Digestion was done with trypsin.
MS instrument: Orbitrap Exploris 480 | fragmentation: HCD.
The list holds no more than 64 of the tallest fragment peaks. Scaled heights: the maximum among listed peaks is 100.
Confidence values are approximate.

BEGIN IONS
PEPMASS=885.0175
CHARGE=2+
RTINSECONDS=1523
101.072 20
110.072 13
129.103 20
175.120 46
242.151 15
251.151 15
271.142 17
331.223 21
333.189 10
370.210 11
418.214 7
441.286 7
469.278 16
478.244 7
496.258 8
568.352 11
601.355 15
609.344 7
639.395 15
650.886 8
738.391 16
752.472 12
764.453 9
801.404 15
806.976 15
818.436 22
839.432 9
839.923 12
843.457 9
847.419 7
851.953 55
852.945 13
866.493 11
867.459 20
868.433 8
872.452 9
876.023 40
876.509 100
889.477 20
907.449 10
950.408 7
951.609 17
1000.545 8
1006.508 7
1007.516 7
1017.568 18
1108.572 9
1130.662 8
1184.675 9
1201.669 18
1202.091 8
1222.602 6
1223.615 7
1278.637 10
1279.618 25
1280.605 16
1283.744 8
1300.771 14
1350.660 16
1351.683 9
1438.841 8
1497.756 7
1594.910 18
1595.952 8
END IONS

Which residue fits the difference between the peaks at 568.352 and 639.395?
The spacing of 71.043 matches alanine (A), whose residue mass is 71.037.

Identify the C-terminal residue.
Arginine, i.e. R.

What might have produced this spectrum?
1. GALQVVAIKAPGFGERR: almost certain, 99%

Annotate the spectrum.
prec-NH3++	876.509
y1+	175.120
prec-H2O++	876.023
y7+	818.436
y2+	331.223
y8+	889.477
a2+	101.072
b16+	1594.910
y9+	1017.568
y11+	1201.669
b10+	951.609
b5+	469.278
b3+	242.151
b7+	639.395
y7-NH3+	801.404
y11++	601.355
y12+	1300.771
b8+	752.472
b6+	568.352
b4+	370.210
y11-NH3+	1184.675
y8-NH3+	872.452
y14++	764.453
y12++	650.886
y12-NH3+	1283.744
y9-NH3+	1000.545
y10+	1130.662
b15+	1438.841
a5+	441.286
Looks chimeric with: AAQFAGNTVDNMTIASR/2 at m/z 883.93, with b3+ 271.142, y3+ 333.189, b4+ 418.214, y9+ 1006.508